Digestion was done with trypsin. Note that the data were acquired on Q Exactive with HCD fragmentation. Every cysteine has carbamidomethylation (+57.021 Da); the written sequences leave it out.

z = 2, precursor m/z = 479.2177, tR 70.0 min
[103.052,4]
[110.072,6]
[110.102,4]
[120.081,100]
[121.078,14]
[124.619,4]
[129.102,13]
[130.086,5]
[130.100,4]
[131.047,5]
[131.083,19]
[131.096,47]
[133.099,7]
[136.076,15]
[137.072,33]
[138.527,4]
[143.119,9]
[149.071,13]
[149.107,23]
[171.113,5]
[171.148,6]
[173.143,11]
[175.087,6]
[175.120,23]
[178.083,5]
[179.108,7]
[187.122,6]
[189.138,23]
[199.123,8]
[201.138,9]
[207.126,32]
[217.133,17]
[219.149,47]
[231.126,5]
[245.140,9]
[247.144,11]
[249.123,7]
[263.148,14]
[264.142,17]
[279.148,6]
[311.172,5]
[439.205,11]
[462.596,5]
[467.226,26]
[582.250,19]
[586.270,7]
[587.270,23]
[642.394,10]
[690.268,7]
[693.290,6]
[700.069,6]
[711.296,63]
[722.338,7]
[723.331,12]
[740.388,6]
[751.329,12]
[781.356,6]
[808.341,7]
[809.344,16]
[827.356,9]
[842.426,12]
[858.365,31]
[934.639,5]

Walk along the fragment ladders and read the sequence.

From precursor m/z 479.2177 and charge 2+, the neutral mass comes to 956.421 Da.

The y series is read from the C-terminus and starts from water plus a proton (19.018):
y1 175.120: +156.102 = R
y3 467.226: +292.106 = a gap that may be E + Y (this step gives no order)
y4 582.250: +115.024 = D
y5 711.296: +129.046 = E
y6 858.365: +147.069 = F
Going from the last y ion to the whole peptide (MH+): 99.06 = V

What the steps support is VFED[292.106]R; they leave the rest open.

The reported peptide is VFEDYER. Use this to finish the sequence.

Gap 292.106 -> YE (292.106)
Peptide mass: 956.424 Da (calculated).

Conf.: 0.99
Peak annotations: 120.081 immonium F, 711.296 y5, 219.149 a2, 858.365 y6, 467.226 y3, 175.120 y1, 582.250 y4, 136.076 immonium Y, 247.144 b2, 693.290 y5-H2O